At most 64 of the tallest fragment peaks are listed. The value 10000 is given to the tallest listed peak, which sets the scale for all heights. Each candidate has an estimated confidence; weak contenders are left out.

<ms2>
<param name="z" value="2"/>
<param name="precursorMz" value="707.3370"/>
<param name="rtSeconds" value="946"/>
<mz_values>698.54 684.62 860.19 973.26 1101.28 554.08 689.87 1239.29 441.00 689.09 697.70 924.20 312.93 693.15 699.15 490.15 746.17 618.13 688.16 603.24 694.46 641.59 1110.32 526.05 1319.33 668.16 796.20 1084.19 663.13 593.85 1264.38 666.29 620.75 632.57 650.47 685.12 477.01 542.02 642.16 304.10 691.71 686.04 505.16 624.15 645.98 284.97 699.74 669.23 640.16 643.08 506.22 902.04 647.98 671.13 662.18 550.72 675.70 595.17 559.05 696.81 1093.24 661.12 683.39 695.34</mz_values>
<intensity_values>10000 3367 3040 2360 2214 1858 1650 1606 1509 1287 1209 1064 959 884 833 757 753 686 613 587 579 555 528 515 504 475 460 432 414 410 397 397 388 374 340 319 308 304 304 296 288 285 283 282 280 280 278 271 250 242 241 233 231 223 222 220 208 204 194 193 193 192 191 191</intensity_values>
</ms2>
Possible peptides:
  [+42.0106]-M[+15.9949]NYSEIESKVR [medium]
Neutral mass: 1412.659 Da
Fragment ions:
mz,ion
618.13,y5
860.19,y7
1110.32,y9
554.08,b4
796.20,b6
1239.29,b10
526.05,a4
698.54,prec-H2O++
699.15,prec-NH3++

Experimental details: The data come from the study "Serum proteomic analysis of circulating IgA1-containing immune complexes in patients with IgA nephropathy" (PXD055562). This one is from Homo sapiens. Protease used: trypsin. MS/MS acquired on LTQ Orbitrap Velos. The fragment scans are low resolution (about ±0.5 m/z).